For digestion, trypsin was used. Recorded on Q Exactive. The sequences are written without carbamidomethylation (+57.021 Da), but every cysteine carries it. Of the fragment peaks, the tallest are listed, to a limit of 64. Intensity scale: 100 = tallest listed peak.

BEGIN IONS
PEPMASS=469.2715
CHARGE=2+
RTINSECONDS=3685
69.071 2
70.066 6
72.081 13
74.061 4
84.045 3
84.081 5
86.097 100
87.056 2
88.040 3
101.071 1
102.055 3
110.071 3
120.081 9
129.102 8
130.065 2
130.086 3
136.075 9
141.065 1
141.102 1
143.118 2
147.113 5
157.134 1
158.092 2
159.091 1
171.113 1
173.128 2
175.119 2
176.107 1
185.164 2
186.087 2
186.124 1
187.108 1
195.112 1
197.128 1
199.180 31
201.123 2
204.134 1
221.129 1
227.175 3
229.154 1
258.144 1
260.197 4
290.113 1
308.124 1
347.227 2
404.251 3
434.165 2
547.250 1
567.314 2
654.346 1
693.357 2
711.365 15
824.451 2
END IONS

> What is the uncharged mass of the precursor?
Using (m/z − 1.00728) × 2, the mass is 936.528 Da.

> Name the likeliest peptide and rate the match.
LIGSYGSLK (prob. 0.99)

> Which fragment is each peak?
ion	m/z
y1	147.113
y2	260.197
y3	347.227
y4	404.251
y5	567.314
y6	654.346
y7	711.365
y8	824.451
b2	227.175
y1-18	129.102
y1-17	130.086
y7-18	693.357
a2	199.180
int IG-28	143.118
int IG	171.113
int SL-28	173.128
int SL	201.123
int IGS	258.144
int GSY-18	290.113
int GSY	308.124
K-17 immonium	84.081
L/I immonium	86.097
Y immonium	136.075

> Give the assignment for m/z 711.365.
The peak at m/z 711.365 belongs to y7, i.e. the last 7 residues (GSYGSLK), charge 1+.

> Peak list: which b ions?
b2.

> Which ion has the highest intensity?
At m/z 86.097: L/I immonium, corresponding to the immonium ion of leucine or isoleucine.

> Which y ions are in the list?
y1, y2, y3, y4, y5, y6, y7 and y8.